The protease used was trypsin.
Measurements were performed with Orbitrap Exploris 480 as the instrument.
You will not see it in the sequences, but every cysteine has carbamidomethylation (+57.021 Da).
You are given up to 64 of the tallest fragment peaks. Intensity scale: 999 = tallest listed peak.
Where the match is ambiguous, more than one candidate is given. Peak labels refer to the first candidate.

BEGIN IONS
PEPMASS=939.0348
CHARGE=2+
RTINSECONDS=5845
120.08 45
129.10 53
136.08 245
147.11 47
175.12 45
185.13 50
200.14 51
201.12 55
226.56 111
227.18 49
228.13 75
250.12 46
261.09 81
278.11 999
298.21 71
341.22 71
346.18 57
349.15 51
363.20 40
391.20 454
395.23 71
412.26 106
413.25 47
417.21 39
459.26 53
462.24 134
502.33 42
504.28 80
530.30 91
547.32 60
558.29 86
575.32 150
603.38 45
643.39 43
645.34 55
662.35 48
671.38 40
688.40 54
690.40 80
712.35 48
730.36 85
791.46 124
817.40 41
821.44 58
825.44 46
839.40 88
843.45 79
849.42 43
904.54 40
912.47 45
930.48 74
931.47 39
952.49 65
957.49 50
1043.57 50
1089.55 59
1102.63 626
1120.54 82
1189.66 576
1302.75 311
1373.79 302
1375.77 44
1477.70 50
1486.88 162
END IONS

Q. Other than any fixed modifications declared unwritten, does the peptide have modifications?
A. No, none.

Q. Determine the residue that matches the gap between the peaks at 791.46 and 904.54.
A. A gap of 113.08 fits leucine or isoleucine (L/I), residue mass 113.08.

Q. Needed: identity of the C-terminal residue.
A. Lysine (K).

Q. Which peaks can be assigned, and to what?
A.
mz,ion
147.11,y1 +K
502.33,y4 +ELL
603.38,y5 +T
690.40,y6 +S
791.46,y7 +T
904.54,y8 +I
1102.63,y10 +PT
1189.66,y11 +S
1302.75,y12 +L
1373.79,y13 +A
1486.88,y14 +L
278.11,b2 +YN
391.20,b3 +I
504.28,b4 +L
575.32,b5 +A
688.40,b6 +L
129.10,y1-H2O
261.09,b2-NH3
558.29,b5-NH3
671.38,b6-NH3
250.12,a2
363.20,a3
547.32,a5
185.13,internal LA
200.14,internal NI-CO
201.12,internal LS
227.18,internal IL
228.13,internal NI
298.21,internal ILA
341.22,internal NIL
412.26,internal NILA
136.08,Y immonium

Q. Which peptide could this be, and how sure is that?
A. YNILALSPTITSTELLK
How sure: 99%

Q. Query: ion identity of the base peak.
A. m/z 278.11 = b2; the first 2 residues (YN), charge 1+.

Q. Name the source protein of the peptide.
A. ABC-type branched-chain amino acid transport system, periplasmic component (Ferpe_0895, H9UBW4), residues 92 to 108.